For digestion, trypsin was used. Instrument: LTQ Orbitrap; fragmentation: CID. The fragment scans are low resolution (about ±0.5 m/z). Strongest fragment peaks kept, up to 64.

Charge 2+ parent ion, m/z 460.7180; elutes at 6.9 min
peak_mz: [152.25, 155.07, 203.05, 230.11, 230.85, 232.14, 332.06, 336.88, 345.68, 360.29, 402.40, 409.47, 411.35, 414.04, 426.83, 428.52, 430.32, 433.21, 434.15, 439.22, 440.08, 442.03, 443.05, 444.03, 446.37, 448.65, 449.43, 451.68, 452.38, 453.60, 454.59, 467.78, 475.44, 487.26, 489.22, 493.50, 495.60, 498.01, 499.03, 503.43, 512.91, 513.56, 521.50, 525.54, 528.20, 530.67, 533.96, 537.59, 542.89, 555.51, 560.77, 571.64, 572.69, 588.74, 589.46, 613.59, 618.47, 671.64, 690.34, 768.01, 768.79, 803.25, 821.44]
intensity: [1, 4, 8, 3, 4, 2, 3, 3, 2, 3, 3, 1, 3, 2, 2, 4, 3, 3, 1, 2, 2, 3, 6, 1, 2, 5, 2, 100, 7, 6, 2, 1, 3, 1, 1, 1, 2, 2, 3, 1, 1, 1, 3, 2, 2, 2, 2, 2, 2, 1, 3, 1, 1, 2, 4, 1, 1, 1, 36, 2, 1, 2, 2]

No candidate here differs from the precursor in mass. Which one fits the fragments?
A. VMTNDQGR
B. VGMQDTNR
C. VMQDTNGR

Answer: A
The number of matched b and y ions is 12 for A, 2 for B and 6 for C.

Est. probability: 99%
Fragment annotation:
203.05  a2
332.06  b3
360.29  y3
411.35  y7^2
451.68  precursor-H2O^2
475.44  y4
589.46  y5
690.34  y6
803.25  y7-H2O